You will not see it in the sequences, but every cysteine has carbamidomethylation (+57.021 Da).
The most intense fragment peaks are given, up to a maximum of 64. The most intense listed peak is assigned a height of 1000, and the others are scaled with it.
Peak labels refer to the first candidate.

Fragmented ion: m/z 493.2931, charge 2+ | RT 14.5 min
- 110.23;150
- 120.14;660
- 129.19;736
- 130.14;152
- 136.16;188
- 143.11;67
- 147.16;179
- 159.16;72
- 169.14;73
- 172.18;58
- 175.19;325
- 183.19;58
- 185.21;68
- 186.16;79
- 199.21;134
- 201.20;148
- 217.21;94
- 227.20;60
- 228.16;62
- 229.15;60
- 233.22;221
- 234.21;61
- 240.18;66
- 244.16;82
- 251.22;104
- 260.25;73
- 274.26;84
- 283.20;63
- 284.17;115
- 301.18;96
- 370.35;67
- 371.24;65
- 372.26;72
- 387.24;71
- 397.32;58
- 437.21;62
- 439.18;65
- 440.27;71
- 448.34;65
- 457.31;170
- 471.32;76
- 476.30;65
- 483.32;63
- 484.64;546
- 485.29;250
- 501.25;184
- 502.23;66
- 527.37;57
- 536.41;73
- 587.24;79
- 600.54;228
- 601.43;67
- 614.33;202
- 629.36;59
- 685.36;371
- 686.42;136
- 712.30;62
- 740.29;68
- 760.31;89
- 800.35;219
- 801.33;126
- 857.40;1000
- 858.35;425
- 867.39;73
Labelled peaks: b2-NH3 at 169.14, y1 at 175.19, b2 at 186.16, y4^2 at 251.22, y2 at 274.26, b3-H2O at 283.20, b3-NH3 at 284.17, b3 at 301.18, b4 at 372.26, y3 at 387.24, precursor-H2O^2 at 484.64, b5 at 485.29, y4 at 501.25, y4 13C at 502.23, y5 at 614.33, y6 at 685.36, y6 13C at 686.42, b7 at 712.30, y7 at 800.35, y7 13C at 801.33, y8 at 857.40, y8 13C at 858.35
Top candidate: KGDALNLVR
Posterior probability: 0.99
Other possibilities: none
Modified residues: none
Cleavages seen: 8 of 8
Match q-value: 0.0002
Taxon: Drosophila melanogaster
Observed mass: 984.572 Da
Order not shown by the fragments: none

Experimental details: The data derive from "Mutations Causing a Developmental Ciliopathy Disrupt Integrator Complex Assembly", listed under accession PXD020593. Organisms in this study: Drosophila melanogaster and Homo sapiens. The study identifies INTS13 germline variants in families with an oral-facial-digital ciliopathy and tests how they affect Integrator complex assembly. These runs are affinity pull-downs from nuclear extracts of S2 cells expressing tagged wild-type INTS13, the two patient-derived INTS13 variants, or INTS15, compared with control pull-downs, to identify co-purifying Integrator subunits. The protease used was trypsin. Recorded on Orbitrap Fusion. Expect fragment mass errors of up to 0.5 m/z.